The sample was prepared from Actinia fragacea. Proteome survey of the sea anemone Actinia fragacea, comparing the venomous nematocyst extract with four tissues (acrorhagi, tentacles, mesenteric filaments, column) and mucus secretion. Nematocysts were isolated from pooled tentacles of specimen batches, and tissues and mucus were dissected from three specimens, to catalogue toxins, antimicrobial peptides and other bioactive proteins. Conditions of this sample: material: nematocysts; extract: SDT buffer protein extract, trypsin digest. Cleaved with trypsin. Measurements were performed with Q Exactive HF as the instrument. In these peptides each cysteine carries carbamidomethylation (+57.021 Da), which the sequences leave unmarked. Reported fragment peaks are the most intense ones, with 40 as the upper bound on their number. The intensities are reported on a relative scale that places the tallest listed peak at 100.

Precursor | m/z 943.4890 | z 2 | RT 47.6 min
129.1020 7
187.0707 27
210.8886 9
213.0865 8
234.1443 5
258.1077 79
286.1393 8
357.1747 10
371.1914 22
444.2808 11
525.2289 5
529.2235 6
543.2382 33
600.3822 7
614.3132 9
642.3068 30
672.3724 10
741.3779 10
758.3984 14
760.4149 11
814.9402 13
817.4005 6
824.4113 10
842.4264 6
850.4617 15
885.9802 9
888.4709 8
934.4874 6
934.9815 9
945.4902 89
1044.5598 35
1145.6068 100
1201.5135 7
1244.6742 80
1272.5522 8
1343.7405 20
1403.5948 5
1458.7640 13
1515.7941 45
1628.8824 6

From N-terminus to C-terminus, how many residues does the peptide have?
It has 18 residues.

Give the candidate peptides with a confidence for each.
DAALGDVVTVGQCRPLSK (good, 90%)

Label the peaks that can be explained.
129.1020: y1-H2O; 187.0707: b2; 234.1443: y2; 258.1077: b3; 286.1393: int(LGD); 357.1747: int(ALGD); 371.1914: b4; 444.2808: y4; 525.2289: b6-H2O; 543.2382: b6; 600.3822: y5; 614.3132: a7; 642.3068: b7; 672.3724: y12++; 741.3779: b8; 758.3984: y14++; 760.4149: y6; 814.9402: y15++; 824.4113: b9-H2O; 842.4264: b9; 850.4617: y16++; 885.9802: y17++; 888.4709: y7; 934.4874: precursor-H2O++; 934.9815: precursor-NH3++; 945.4902: y8; 1044.5598: y9; 1145.6068: y10; 1244.6742: y11; 1343.7405: y12; 1458.7640: y13; 1515.7941: y14; 1628.8824: y15

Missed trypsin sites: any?
Zero missed sites.